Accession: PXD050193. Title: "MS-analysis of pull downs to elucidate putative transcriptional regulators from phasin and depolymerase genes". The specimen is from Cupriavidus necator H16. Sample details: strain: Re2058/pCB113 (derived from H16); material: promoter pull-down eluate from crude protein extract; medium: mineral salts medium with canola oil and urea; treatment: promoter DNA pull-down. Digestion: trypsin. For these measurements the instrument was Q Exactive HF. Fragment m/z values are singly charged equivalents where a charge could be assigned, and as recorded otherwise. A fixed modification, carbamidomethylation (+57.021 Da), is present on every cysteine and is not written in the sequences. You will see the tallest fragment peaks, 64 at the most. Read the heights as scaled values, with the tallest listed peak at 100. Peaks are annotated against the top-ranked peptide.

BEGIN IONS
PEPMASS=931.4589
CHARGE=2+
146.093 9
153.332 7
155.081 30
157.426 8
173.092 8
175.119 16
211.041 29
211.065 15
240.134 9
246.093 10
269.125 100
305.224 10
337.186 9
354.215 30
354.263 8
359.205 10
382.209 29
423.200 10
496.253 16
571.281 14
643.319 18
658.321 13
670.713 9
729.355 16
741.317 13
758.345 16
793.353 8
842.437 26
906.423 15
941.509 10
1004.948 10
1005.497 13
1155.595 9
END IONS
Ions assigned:
| m/z | ion |
|---|---|
| 155.081 | b2 |
| 175.119 | y1 |
| 269.125 | b3 |
| 354.215 | a4 |
| 359.205 | y3-CH4SO |
| 382.209 | b4 |
| 423.200 | y3 |
| 496.253 | b5 |
| 571.281 | y5-CH4SO |
| 643.319 | b6 |
| 729.355 | y7-CH4SO |
| 741.317 | b7-NH3 |
| 758.345 | b7 |
| 793.353 | y7 |
| 842.437 | y8-CH4SO |
| 906.423 | y8 |
| 941.509 | y9-CH4SO |
| 1005.497 | y9 |
| 1155.595 | y11-CH4SO |
ID: [Delta:H(2)C(2)]-AGNLNFDVVIASPDTM[Oxidation]R (90%)
Precursor mass error: -0.4 ppm
Share of listed intensity explained: 72%
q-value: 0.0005
Protein match: Large ribosomal subunit protein uL1 (rplA, Q0K603)
Position in protein: 106-122
Species: Cupriavidus necator
Measured neutral mass: 1860.903 Da
Order taken from the database: A1-G2, A11-D14, T15-M16